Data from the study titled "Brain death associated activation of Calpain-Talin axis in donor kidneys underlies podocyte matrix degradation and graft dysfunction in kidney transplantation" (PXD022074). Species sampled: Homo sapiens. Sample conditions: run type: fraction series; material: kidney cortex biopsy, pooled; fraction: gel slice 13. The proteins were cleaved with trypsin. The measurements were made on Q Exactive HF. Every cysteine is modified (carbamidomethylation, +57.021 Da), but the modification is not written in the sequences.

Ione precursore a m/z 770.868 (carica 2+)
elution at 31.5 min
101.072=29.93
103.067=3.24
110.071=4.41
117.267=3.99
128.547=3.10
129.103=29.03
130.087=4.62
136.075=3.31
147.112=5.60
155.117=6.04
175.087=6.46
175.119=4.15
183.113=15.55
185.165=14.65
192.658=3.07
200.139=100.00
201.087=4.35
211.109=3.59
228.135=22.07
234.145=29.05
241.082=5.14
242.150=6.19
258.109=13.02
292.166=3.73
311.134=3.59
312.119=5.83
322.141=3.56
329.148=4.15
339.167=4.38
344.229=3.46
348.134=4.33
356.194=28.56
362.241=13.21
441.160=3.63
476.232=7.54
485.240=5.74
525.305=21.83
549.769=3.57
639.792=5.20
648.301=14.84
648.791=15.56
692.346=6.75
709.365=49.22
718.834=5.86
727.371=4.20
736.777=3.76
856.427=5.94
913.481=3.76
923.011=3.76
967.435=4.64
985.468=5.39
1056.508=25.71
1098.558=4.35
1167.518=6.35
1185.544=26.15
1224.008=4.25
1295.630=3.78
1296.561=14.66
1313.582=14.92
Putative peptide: NLQEAEEW[+15.9949]YKSK
Conf.: good
PTMs: oxidation on W8
Molecular formula: C68H101N17O24
Calculated monoisotopic mass: 1539.7205 Da
Intensity explained: 79%
Bond coverage: 10 of 11
Precursor neutral mass: 1539.721 Da
Order not shown by the fragments: N1-L2
Assignments: immonium Q = 101.07; y1-H2O = 129.10; y1-NH3 = 130.09; immonium Y = 136.08; y1 = 147.11; a2 = 200.14; internal EA = 201.09; b2-NH3 = 211.11; b2 = 228.14; y2 = 234.15; internal LQ = 242.15; internal QE = 258.11; internal YK = 292.17; internal QEA-H2O = 311.13; internal QEA = 329.15; b3-NH3 = 339.17; y3-H2O = 344.23; b3 = 356.19; y3 = 362.24; b4 = 485.24; y4 = 525.31; y10-H2O^2 = 648.30; y10-NH3^2 = 648.79; y5-H2O = 709.37; y5 = 727.37; y6 = 856.43; y7-H2O = 967.44; y7 = 985.47; y8 = 1056.51; y9-H2O = 1167.52; y9 = 1185.54; y10-NH3 = 1296.56; y10 = 1313.58